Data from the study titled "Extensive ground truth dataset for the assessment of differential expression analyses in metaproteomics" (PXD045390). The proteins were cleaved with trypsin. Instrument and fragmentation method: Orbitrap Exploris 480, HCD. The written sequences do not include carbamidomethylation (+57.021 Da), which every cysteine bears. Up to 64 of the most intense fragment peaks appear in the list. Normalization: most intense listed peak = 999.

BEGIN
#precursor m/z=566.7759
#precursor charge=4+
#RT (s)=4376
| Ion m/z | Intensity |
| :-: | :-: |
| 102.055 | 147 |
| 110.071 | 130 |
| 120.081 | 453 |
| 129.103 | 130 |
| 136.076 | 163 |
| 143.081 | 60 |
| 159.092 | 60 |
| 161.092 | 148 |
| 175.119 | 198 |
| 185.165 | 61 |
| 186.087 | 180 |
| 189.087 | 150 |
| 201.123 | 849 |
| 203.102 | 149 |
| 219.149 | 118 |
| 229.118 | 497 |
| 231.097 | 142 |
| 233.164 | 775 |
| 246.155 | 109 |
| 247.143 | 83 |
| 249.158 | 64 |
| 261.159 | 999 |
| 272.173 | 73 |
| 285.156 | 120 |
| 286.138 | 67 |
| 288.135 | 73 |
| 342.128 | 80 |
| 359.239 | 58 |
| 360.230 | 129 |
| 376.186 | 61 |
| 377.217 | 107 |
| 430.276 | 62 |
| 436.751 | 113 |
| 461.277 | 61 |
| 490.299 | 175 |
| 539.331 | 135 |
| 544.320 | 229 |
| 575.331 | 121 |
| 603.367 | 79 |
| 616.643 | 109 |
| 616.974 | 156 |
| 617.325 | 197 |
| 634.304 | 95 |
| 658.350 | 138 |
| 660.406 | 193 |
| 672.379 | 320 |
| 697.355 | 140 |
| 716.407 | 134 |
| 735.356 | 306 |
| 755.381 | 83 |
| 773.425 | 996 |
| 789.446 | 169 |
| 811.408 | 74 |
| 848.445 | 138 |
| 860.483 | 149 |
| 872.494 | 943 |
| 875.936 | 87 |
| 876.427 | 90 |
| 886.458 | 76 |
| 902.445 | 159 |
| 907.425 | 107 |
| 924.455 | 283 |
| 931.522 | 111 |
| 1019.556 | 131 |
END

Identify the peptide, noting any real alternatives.
VETSPEDIHGMHAAEGILTTR (high)

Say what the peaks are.
m/z 201.123: a2
m/z 229.118: b2
m/z 924.455: y17++
m/z 175.119: y1
m/z 660.406: y6
m/z 490.299: y4
m/z 789.446: y7
m/z 616.974: y17+++ isotope
m/z 860.483: y8
m/z 102.055: immonium E
m/z 697.355: y13++
m/z 110.071: immonium H
m/z 931.522: y9
m/z 616.643: y17+++
m/z 377.217: y3
m/z 875.936: y16++
m/z 342.128: internal PED
m/z 811.408: y15++
m/z 286.138: internal TSP
Probable second peptide in the scan: LFVTQNALAR [z=2] - y2 246.155, b2 261.159, y3 359.239, b3 360.230, y4 430.276, b4 461.277, y5 544.320, y6 672.379, y7 773.425, y8 872.494